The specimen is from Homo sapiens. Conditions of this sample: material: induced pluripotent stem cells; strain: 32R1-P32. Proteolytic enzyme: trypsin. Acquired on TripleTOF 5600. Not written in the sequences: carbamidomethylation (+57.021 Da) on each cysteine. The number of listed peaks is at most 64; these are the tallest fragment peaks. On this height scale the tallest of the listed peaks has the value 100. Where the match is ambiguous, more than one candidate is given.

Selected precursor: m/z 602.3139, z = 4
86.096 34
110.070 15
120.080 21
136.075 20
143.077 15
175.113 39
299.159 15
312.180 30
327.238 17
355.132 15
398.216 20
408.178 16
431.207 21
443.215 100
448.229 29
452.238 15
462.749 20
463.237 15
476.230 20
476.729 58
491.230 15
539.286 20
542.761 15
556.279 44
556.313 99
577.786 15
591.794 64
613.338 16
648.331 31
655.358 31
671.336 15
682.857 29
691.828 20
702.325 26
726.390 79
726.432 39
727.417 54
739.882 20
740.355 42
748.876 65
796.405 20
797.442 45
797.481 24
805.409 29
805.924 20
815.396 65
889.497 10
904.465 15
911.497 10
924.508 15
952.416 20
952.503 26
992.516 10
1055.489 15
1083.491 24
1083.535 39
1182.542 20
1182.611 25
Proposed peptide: [-17.0265]-QINHPELHMVLSNLAAVLMHR, high
Modifications: cyclisation to pyroglutamate on the N-terminus | Molecular formula: C106H172N32O28S2 | Calculated mass: 2405.2460 Da | Error: -8.1 ppm | Explained intensity: 50% | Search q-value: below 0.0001 | Source protein: Tetratricopeptide repeat protein 19, mitochondrial (TTC19, Q6DKK2)
Fragment assignments:
- 443.215: y3
- 556.313: y4
- 748.876: b13 2+
- 815.396: b7
- 591.794: b10 2+
- 476.729: b8 2+
- 797.442: y7
- 740.355: b13-NH3 2+
- 86.096: L/I immonium
- 655.358: y5
- 648.331: b11 2+
- 312.180: y2
- 448.229: a4
- 805.409: b14 2+
- 702.325: b6
- 1083.491: b9
- 476.230: b4
- 539.286: y4-NH3
- 796.405: b14-H2O 2+
- 110.070: H immonium